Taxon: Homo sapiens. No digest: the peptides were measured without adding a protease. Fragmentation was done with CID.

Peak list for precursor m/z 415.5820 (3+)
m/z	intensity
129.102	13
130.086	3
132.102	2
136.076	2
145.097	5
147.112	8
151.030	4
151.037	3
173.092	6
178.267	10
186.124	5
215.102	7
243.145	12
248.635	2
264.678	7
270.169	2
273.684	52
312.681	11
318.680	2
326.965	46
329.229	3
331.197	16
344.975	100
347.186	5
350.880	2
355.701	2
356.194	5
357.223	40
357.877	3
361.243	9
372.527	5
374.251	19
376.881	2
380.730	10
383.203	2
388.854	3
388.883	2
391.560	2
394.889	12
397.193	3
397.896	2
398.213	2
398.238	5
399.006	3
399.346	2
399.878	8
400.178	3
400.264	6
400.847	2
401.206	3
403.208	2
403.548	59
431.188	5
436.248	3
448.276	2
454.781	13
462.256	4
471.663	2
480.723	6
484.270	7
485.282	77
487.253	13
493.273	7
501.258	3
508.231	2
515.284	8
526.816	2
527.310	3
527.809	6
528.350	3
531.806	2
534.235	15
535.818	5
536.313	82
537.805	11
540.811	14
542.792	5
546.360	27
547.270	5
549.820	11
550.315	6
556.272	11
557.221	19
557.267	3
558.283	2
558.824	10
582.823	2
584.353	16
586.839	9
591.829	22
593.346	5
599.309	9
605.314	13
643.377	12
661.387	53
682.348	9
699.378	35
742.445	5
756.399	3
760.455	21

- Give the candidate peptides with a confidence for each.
  RSIQVDGKTIK
Match confidence: high

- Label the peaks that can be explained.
  147.112	y1+
361.243	y3+
546.360	y5+
273.684	y5++
661.387	y6+
331.197	y6++
760.455	y7+
380.730	y7++
357.223	b3+
485.282	b4+
243.145	b4++
584.353	b5+
699.378	b6+
756.399	b7+
493.273	b9++
549.820	b10++
129.102	y1-H2O+
130.086	y1-NH3+
528.350	y5-H2O+
264.678	y5-H2O++
643.377	y6-H2O+
742.445	y7-H2O+
436.248	y8-NH3++
535.818	y10-H2O++
682.348	b6-NH3+
484.270	b9-H2O++
540.811	b10-H2O++
329.229	a3+
186.124	int(GK)
215.102	int(VD)

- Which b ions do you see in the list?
  b3, b4, b5, b6, b7, b9 and b10.

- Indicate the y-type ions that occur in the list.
  y1, y3, y5, y6 and y7.

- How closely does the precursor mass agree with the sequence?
  m/z calculated: 415.5822. Resulting error: -0.5 ppm.